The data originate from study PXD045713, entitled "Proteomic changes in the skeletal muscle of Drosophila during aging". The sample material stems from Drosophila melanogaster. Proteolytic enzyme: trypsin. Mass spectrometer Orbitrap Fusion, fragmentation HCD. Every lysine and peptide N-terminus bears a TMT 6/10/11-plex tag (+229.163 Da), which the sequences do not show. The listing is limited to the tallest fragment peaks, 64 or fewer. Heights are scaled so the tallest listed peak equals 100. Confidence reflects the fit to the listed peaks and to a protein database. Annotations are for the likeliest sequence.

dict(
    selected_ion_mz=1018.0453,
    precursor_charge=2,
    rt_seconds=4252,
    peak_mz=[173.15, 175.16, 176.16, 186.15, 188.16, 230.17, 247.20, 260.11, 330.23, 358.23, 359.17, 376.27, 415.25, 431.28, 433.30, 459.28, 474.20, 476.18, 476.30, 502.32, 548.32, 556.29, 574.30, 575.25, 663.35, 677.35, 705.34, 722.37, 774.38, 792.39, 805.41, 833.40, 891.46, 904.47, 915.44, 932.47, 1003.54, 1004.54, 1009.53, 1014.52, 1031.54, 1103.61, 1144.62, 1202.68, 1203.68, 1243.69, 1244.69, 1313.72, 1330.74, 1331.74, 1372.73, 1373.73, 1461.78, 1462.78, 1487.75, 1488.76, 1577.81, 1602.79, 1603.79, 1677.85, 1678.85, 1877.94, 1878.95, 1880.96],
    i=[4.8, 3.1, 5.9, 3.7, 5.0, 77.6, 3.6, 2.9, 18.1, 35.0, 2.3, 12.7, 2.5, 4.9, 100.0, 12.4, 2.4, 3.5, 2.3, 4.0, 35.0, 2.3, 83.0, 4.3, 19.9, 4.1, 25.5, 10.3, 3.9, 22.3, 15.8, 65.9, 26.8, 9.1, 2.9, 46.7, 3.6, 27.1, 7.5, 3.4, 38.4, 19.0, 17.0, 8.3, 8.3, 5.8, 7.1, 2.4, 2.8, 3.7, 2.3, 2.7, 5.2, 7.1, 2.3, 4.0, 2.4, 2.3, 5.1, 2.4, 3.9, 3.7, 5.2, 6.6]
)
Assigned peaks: 376.27 [y1 +K]; 433.30 [y2 +G]; 548.32 [y3 +D]; 663.35 [y4 +D]; 792.39 [y5 +E]; 891.46 [y6 +V]; 1004.54 [y7 +I]; 1103.61 [y8 +V]; 1202.68 [y9 +V]; 1330.74 [y10 +Q]; 1461.78 [y11 +M]; 1677.85 [y13 +TD]; 358.23 [b1 +Q]; 459.28 [b2 +T]; 574.30 [b3 +D]; 705.34 [b4 +M]; 833.40 [b5 +Q]; 932.47 [b6 +V]; 1031.54 [b7 +V]; 1144.62 [b8 +I]; 1243.69 [b9 +V]; 1372.73 [b10 +E]; 1487.75 [b11 +D]; 1602.79 [b12 +D]; 774.38 [y5-H2O]; 1313.72 [y10-NH3]; 556.29 [b3-H2O]; 915.44 [b6-NH3]; 1014.52 [b7-NH3]; 330.23 [a1]; 431.28 [a2]; 677.35 [a4]; 805.41 [a5]; 904.47 [a6]; 1003.54 [a7]; 1009.53 [parent-NH3++]; 260.11 [int. MQ]; 359.17 [int. MQV]; 474.20 [int. DMQV]; 476.18 [int. TDMQ]; 230.17 [cleaved tag]; 1203.68 [y9 iso1]; 1244.69 [b9 iso1]; 1331.74 [y10 iso1]; 1373.73 [b10 iso1]; 1462.78 [y11 iso1]; 1488.76 [b11 iso1]; 1678.85 [y13 iso1]
Potential peptides:
1. QTDMQVVIVEDDGK - secure, 99%
PTMs: only the fixed ones
Error: +2.5 ppm
Bonds covered: 13 of 13
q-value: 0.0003
Observed mass: 2034.076 Da
Order not shown by the fragments: none